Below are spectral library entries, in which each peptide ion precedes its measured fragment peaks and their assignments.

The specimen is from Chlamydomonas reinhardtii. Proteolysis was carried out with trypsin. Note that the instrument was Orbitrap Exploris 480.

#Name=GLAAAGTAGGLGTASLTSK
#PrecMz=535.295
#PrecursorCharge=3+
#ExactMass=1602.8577
	[155.082,16.1]
	[157.098,12.4]
	[158.057,17.2]
	[158.093,24.1]
	[159.077,20.1]
	[167.057,14.4]
	[169.062,19.0]
	[169.098,12.5]
	[171.113,80.9] <b2>
	[173.093,10.7]
	[175.087,10.4]
	[175.120,79.7]
	[183.114,11.5]
	[183.151,14.1]
	[185.093,28.4]
	[185.129,15.6]
	[185.166,14.6]
	[186.088,35.6] <internal AGG>
	[197.129,25.0]
	[200.140,12.9]
	[201.124,15.0]
	[207.114,10.2]
	[211.145,12.8]
	[212.083,18.0]
	[212.103,27.4] <internal AGT-H2O>
	[216.099,10.9]
	[221.084,49.7]
	[223.082,24.7]
	[225.043,32.6]
	[227.041,14.4]
	[228.135,14.6] <internal GGL>
	[230.114,12.9] <internal AGT>
	[234.146,23.5] <y2>
	[235.108,40.8]
	[239.094,27.1]
	[241.094,17.4]
	[242.150,55.1] <b3>
	[249.111,20.1]
	[254.151,13.2]
	[255.147,15.3]
	[263.139,80.4]
	[264.143,80.5]
	[271.142,12.3] <internal AAAG>
	[271.177,11.5]
	[275.114,10.1]
	[283.142,10.1]
	[299.063,23.3]
	[301.061,14.7]
	[304.164,9.9]
	[313.188,14.5] <b4>
	[333.164,11.5]
	[335.192,27.5] <y3>
	[350.173,20.7]
	[351.175,37.2]
	[356.230,12.3] <a5>
	[364.719,14.3]
	[373.707,12.1] <y8-H2O^2+>
	[384.225,10.1] <b5>
	[400.231,10.0]
	[425.215,9.9]
	[443.716,13.6]
	[481.943,13.6]
	[485.750,34.0]
	[492.251,10.6]
	[504.281,12.5]
	[504.803,15.8]
	[513.807,70.6]
	[523.266,10.9]
	[550.276,20.1]
	[580.290,45.5]
	[606.347,46.6] <y6>
	[645.396,11.7]
	[646.327,11.8]
	[696.318,9.9]
	[698.424,23.1]
	[707.397,22.8] <y7>
	[709.364,22.9] <b10-H2O>
	[711.302,21.3]
	[712.419,27.5]
	[713.342,12.5]
	[714.418,20.1]
	[727.364,21.0] <b10>
	[746.407,40.4] <y8-H2O>
	[759.421,10.7]
	[760.418,11.4]
	[764.416,100.0] <y8>
	[784.377,20.2]
	[786.380,10.3]
	[810.375,10.9]
	[826.422,13.5]
	[836.410,25.5]
	[841.396,47.5]
	[877.499,9.9] <y9>
	[886.425,16.2]
	[916.512,16.8] <y10-H2O>
	[934.518,11.1] <y10>
	[970.496,13.0]
	[973.532,22.5] <y11-H2O>
	[991.547,21.4] <y11>
	[1062.588,12.0] <y12>
Confidence in the match: very strong, 99%

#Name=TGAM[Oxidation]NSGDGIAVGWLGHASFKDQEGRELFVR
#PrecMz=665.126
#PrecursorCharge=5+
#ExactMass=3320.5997
	[228.134,8.7] <internal AVG>
	[229.156,4.5]
	[230.114,12.5] <b3>
	[242.151,5.7] <internal GIA>
	[244.093,4.9]
	[244.108,29.0]
	[249.110,9.3]
	[260.140,6.1]
	[262.086,4.6]
	[266.126,4.7] <internal GHA>
	[272.176,10.8]
	[288.135,5.0]
	[292.130,9.3]
	[309.122,4.6]
	[325.189,6.2]
	[343.178,9.7] <internal VGW>
	[375.641,7.1]
	[377.150,10.3] <b4>
	[386.219,8.4]
	[404.152,4.7]
	[414.214,8.4] <internal AVGW>
	[437.690,9.8]
	[438.193,10.2]
	[438.272,9.5]
	[438.757,10.1] <y7^2+>
	[446.697,7.5]
	[491.193,6.9] <b5>
	[543.793,17.4]
	[551.273,7.1]
	[561.201,4.6] <b6-NH3>
	[567.308,22.8] <y9^2+>
	[567.809,24.8] <y9^2+ 13C>
	[601.818,4.7]
	[606.982,8.7] <y15^3+>
	[607.316,15.4] <y15^3+ 13C>
	[607.649,23.4] <y15^3+ 13C2>
	[614.644,5.5]
	[614.978,6.9]
	[624.585,5.3]
	[625.988,12.4] <y16^3+>
	[626.322,36.7]
	[630.588,8.3]
	[636.262,12.3]
	[645.372,4.5] <y5-H2O>
	[689.369,7.1]
	[720.368,5.9]
	[720.700,8.9]
	[726.046,18.6]
	[726.378,31.7]
	[732.264,4.8] <b8-H2O>
	[733.261,5.6]
	[739.049,5.0]
	[739.379,7.5]
	[744.718,22.6] <y19^3+>
	[745.051,100.0]
	[750.276,5.1] <b8>
	[762.398,4.4] <y12^2+>
	[762.907,7.1]
	[772.260,7.6]
	[773.263,8.1]
	[777.740,8.1] <y20^3+>
	[778.073,34.7]
	[778.408,65.4]
	[789.285,19.4] <b9-H2O>
	[790.278,23.4]
	[794.390,7.8]
	[801.421,11.5] <y21^3+>
	[801.753,42.3]
	[802.087,86.1]
	[805.920,15.8] <y13^2+>
	[806.420,35.8]
	[807.296,34.6] <b9>
	[832.925,4.6] <y14-NH3^2+>
	[841.437,26.0] <y14^2+>
	[841.940,51.8] <y14^2+ 13C>
	[858.791,4.5]
	[879.445,4.7]
	[893.388,5.1]
	[903.370,5.8]
	[908.753,4.6]
	[909.971,8.6] <y15^2+>
	[910.469,26.8]
	[920.378,7.9] <b10>
	[927.400,5.8]
	[930.469,6.8]
	[930.974,9.5]
	[938.477,32.0] <y16^2+>
	[938.979,69.6] <y16^2+ 13C>
	[974.409,7.5]
	[989.532,5.2]
	[991.418,7.7] <b11>
	[995.021,12.4] <y17^2+>
	[995.523,24.8] <y17^2+ 13C>
	[996.023,46.3] <y17^2+ 13C2>
	[1086.582,8.8]
	[1088.572,4.8]
	[1116.580,4.7] <y19^2+>
	[1117.073,14.1]
	[1117.575,21.8]
	[1134.617,4.6]
Confidence in the match: very strong, 99%

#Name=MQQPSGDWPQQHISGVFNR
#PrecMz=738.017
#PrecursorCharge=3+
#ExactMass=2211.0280
	[153.103,7.4]
	[159.092,20.0] <Imm-W>
	[171.114,6.0]
	[175.119,25.5] <y1>
	[185.093,6.1] <internal PS>
	[185.166,6.3]
	[188.140,6.3]
	[201.106,7.5]
	[204.135,8.2]
	[208.109,6.0]
	[209.093,8.8]
	[210.027,6.8]
	[218.061,8.4]
	[226.119,18.4] <internal QP>
	[232.112,19.1] <a2>
	[235.108,22.6]
	[239.115,6.2]
	[240.099,9.2]
	[240.134,22.0]
	[243.080,20.6] <b2-NH3>
	[257.125,12.1] <internal QQ>
	[260.089,11.6] <internal SGD>
	[260.107,92.6] <b2>
	[261.157,6.1]
	[263.103,11.7]
	[277.134,6.4]
	[303.150,8.7]
	[311.209,10.1]
	[316.131,9.4]
	[317.129,18.5]
	[320.124,16.0]
	[331.144,46.6]
	[339.203,23.5]
	[354.178,10.1] <internal QQP>
	[357.141,35.4] <internal PSGD>
	[371.140,9.0] <b3-NH3>
	[386.217,19.3]
	[388.165,18.7] <b3>
	[402.217,13.4]
	[415.198,15.1]
	[430.212,16.7]
	[436.232,8.8] <y3>
	[461.236,10.4]
	[467.188,10.8]
	[468.172,13.2]
	[486.237,13.1]
	[491.238,6.7] <internal PQQH>
	[501.287,7.6]
	[515.226,16.4]
	[520.278,6.4] <y9-H2O^2+>
	[529.281,8.4] <y9^2+>
	[532.274,9.5]
	[543.222,9.7] <internal PSGDW>
	[557.274,8.3]
	[584.802,6.7] <y10-NH3^2+>
	[592.321,16.9] <y5>
	[604.321,6.1] <internal PQQHI>
	[624.318,6.1]
	[641.837,48.1] <y11^2+>
	[645.647,18.0]
	[679.354,60.4] <y6>
	[686.317,9.4]
	[687.320,9.4]
	[720.813,10.9]
	[722.794,9.8]
	[726.364,15.2] <y12-NH3^2+>
	[734.877,36.9] <y12^2+>
	[758.327,34.6]
	[792.441,35.5] <y7>
	[820.899,7.3] <y14^2+>
	[833.415,6.6]
	[864.420,9.4] <y15^2+>
	[904.437,10.9] <y16-NH3^2+>
	[905.403,8.4]
	[912.944,54.5] <y16^2+>
	[929.501,42.3] <y8>
	[931.503,6.5]
	[946.465,100.0]
	[967.970,9.3] <y17-H2O^2+>
	[968.466,20.3] <y17-NH3^2+>
	[992.422,15.8]
	[993.428,25.2]
	[1003.530,6.3]
	[1006.447,6.7]
	[1033.454,7.8]
	[1040.528,6.4] <y9-NH3>
	[1045.532,29.7]
	[1046.536,34.7]
	[1057.552,21.1] <y9>
	[1059.578,5.9]
	[1118.556,8.5]
	[1144.605,9.0]
	[1145.611,10.1]
	[1156.501,6.0]
	[1185.618,11.2] <y10>
	[1213.516,11.1]
	[1247.600,8.2]
	[1265.638,6.6] <y11-NH3>
	[1282.668,71.6] <y11>
	[1468.752,8.0] <y12>
Confidence in the match: very strong, 99%

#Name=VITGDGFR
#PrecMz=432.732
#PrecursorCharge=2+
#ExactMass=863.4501
	[136.076,4.7]
	[141.066,10.0] <internal TG-H2O>
	[141.102,1.4]
	[143.082,1.3]
	[144.081,1.5]
	[147.114,5.4]
	[157.134,7.0]
	[158.093,5.2] <y1-NH3>
	[159.077,7.1] <internal TG>
	[159.092,2.8]
	[169.061,2.2]
	[169.098,1.2]
	[169.134,4.4]
	[173.129,1.2]
	[175.120,29.0] <y1>
	[178.054,1.2]
	[183.113,1.6]
	[185.093,1.2]
	[185.129,2.7]
	[185.165,56.0] <a2>
	[186.087,1.4]
	[187.072,7.6]
	[187.108,1.2]
	[187.144,1.5] <internal IT-CO>
	[191.118,1.1]
	[197.129,4.4] <internal IT-H2O>
	[201.123,1.2]
	[204.135,1.5]
	[208.941,1.3]
	[208.954,22.1]
	[210.025,2.2]
	[210.124,2.4]
	[210.951,28.6]
	[212.948,3.4]
	[213.160,13.1] <b2>
	[215.140,2.3] <internal IT>
	[216.098,1.3]
	[217.082,1.6]
	[219.113,1.3]
	[226.155,2.6]
	[228.135,1.7]
	[242.151,2.2]
	[244.166,17.1]
	[246.156,1.6]
	[258.124,1.5]
	[261.098,1.7]
	[266.150,1.0]
	[268.166,4.6]
	[275.114,2.7]
	[305.161,2.1] <y2-NH3>
	[314.207,1.0] <b3>
	[320.920,6.3]
	[322.187,1.7] <y2>
	[322.917,5.5]
	[326.656,1.1] <y6^2+>
	[330.149,2.9]
	[344.172,1.7]
	[358.665,1.2]
	[362.182,1.7] <y3-NH3>
	[363.204,1.2]
	[374.193,1.6] <y7-H2O^2+>
	[379.209,23.8] <y3>
	[381.183,1.3]
	[386.216,1.4]
	[396.667,1.7]
	[415.207,1.6]
	[416.213,3.0]
	[419.241,14.2]
	[423.728,1.8] <p-H2O^2+>
	[450.200,1.2]
	[460.192,1.1]
	[477.215,3.5] <y4-NH3>
	[478.224,1.1]
	[494.237,4.4] <y4>
	[518.310,4.2]
	[531.292,2.3]
	[534.234,1.5] <y5-NH3>
	[535.263,4.1]
	[548.259,7.5]
	[551.259,15.8] <y5>
	[608.281,3.5]
	[619.268,1.7]
	[633.336,2.2]
	[634.294,2.0] <y6-H2O>
	[635.283,3.0] <y6-NH3>
	[648.348,4.5]
	[652.306,100.0] <y6>
	[659.288,2.0]
	[662.290,5.3]
	[677.300,8.3]
	[679.355,7.7]
	[747.379,3.1] <y7-H2O>
	[749.387,1.5]
	[750.387,6.6]
	[760.382,1.0]
	[765.391,10.5] <y7>
	[778.311,1.3]
	[792.327,5.8]
Confidence in the match: very strong, 99%

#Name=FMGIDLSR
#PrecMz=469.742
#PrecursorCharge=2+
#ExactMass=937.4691
	[158.093,2.5] <y1-NH3>
	[161.075,2.0]
	[169.061,6.7]
	[169.098,5.7]
	[173.128,1.3]
	[174.034,1.7]
	[175.120,8.9] <y1>
	[183.150,100.0]
	[185.093,1.7]
	[186.088,14.3]
	[187.109,1.7]
	[187.145,1.6]
	[189.070,1.7]
	[192.123,4.0]
	[199.181,2.2]
	[200.140,4.0]
	[201.124,3.8]
	[203.118,36.4]
	[204.102,3.1]
	[211.145,43.1]
	[213.087,7.2]
	[218.150,7.1]
	[221.129,2.1]
	[227.176,2.4]
	[228.135,2.0]
	[231.114,1.3]
	[249.110,1.4]
	[251.122,34.9] <a2>
	[254.150,4.4]
	[262.152,1.5] <y2>
	[266.150,1.5]
	[275.113,1.3]
	[279.117,5.1] <b2>
	[284.124,1.3]
	[286.138,1.4] <internal GID>
	[297.192,2.5]
	[298.176,2.0]
	[300.119,2.0]
	[304.162,1.2]
	[315.203,68.3]
	[324.228,10.3]
	[336.138,5.5] <b3>
	[358.210,1.2] <y3-NH3>
	[367.234,1.7]
	[375.236,10.1] <y3>
	[381.176,3.7]
	[391.685,3.3]
	[393.250,2.2]
	[411.262,7.1]
	[413.203,2.4]
	[424.195,2.3]
	[430.231,3.7]
	[440.281,36.8]
	[441.221,3.3]
	[451.221,2.3]
	[473.243,1.4]
	[479.241,1.6]
	[488.243,2.4]
	[490.262,9.3] <y4>
	[497.794,4.8]
	[509.273,1.7]
	[525.747,1.7]
	[527.284,26.5]
	[534.233,1.2]
	[537.780,2.0]
	[551.250,1.3]
	[554.258,3.3]
	[554.336,8.3]
	[571.267,1.3]
	[571.624,1.5]
	[572.261,7.5]
	[587.311,1.6]
	[596.305,2.2]
	[598.371,1.2]
	[602.812,1.6]
	[603.349,4.1] <y5>
	[610.801,1.2]
	[610.878,5.1]
	[611.298,1.2]
	[614.315,31.2]
	[623.280,1.4]
	[623.340,13.8]
	[625.338,2.3]
	[642.357,1.5] <y6-H2O>
	[643.344,1.8] <y6-NH3>
	[658.853,2.1]
	[660.369,82.0] <y6>
	[663.272,1.4]
	[671.330,7.6]
	[708.352,1.4]
	[709.392,4.7]
	[723.451,1.7]
	[727.400,85.8]
	[728.485,1.7]
	[760.872,2.6]
	[782.362,2.9]
	[791.409,16.0] <y7>
	[840.484,22.6]
	[919.448,3.6]
	[975.488,1.6]
Confidence in the match: very strong, 99%